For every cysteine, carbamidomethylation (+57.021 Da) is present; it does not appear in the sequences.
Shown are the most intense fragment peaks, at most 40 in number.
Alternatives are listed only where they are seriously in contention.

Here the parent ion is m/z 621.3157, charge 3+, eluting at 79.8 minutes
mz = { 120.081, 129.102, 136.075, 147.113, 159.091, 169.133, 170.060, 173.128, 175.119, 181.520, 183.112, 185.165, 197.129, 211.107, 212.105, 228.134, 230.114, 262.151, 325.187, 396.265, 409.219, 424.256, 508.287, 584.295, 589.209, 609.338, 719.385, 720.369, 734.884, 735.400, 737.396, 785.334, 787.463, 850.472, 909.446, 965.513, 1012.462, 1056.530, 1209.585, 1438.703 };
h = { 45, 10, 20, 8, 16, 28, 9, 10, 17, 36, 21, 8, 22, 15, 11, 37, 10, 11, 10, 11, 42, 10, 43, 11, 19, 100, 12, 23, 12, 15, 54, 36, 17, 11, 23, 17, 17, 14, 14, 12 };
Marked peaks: 175.12 y1 +R | 262.15 y2 +S | 409.22 y3 +F | 508.29 y4 +V | 609.34 y5 +T | 737.40 y6 +Q | 850.47 y7 +L | 965.51 y8 +D | 1209.59 y10 +DE | 1438.70 y12 +TQ | 228.13 b2 +LN | 325.19 b3 +P | 424.26 b4 +V | 1012.46 b9 | 719.39 y6-H2O | 720.37 y6-NH3 | 211.11 b2-NH3 | 169.13 int(PV-CO) | 197.13 int(PV) | 212.11 int(NP) | 230.11 int(TQ) | 120.08 Imm-F
Assignment: LNPVTQDEDLQTVFSR
Match probability: 99%
Modifications: none
Chemical formula: C80H128N22O29
Precursor mass error: +1.9 ppm
Bond coverage: 12 of 15
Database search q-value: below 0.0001
Protein match: Peptidyl-prolyl cis-trans isomerase (TGME49_227850, S8GFQ1)
Species: Toxoplasma gondii
Measured neutral mass: 1860.925 Da
Residues the ladder does not order: L1-N2, T5-Q6, D7-E8

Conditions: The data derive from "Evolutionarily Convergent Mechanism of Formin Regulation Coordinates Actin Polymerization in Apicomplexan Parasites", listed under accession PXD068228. Sample: Toxoplasma gondii ME49. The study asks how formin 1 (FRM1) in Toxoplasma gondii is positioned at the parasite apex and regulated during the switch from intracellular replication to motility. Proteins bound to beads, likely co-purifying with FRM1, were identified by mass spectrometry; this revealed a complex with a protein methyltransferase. Sample details: strain: ME49; extract: in-gel tryptic digest. Digestion enzyme: trypsin. The mass spectrometer used for acquisition was Orbitrap Eclipse.